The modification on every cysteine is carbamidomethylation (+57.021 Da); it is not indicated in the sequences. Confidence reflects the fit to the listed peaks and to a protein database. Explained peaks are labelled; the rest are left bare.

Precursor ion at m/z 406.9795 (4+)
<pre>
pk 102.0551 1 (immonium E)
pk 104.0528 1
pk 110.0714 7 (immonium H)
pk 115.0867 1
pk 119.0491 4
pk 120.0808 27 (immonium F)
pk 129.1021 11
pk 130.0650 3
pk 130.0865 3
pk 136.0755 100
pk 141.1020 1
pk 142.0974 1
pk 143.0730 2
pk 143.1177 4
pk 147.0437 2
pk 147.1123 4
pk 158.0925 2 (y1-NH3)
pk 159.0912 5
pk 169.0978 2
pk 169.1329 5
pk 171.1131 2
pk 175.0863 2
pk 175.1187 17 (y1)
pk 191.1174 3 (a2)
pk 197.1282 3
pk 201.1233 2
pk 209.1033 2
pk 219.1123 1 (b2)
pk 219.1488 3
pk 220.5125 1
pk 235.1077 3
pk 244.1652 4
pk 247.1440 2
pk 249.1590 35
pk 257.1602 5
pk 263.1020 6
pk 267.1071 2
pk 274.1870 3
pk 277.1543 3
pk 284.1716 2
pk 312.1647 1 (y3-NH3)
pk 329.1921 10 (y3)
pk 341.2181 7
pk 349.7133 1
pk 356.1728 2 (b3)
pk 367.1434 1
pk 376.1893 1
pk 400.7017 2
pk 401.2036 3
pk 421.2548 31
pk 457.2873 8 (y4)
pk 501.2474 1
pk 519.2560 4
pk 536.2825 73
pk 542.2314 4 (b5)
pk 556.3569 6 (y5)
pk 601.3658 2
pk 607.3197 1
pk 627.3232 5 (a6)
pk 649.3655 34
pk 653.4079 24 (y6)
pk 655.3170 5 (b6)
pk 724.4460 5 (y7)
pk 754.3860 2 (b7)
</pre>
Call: FAHEGLVFAPVKPGR (confidence 0.99)
Molecular formula: C77H117N21O18; Theoretical neutral mass: 1623.8885 Da; Mass error: +0.2 ppm; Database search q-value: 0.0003; Measured neutral mass: 1623.889 Da; Residues the ladder does not order: F1-A2, E4-G5, P13-G14

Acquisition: Enzyme: trypsin. Where isotope peaks gave a fragment's charge, it was converted to its singly charged m/z.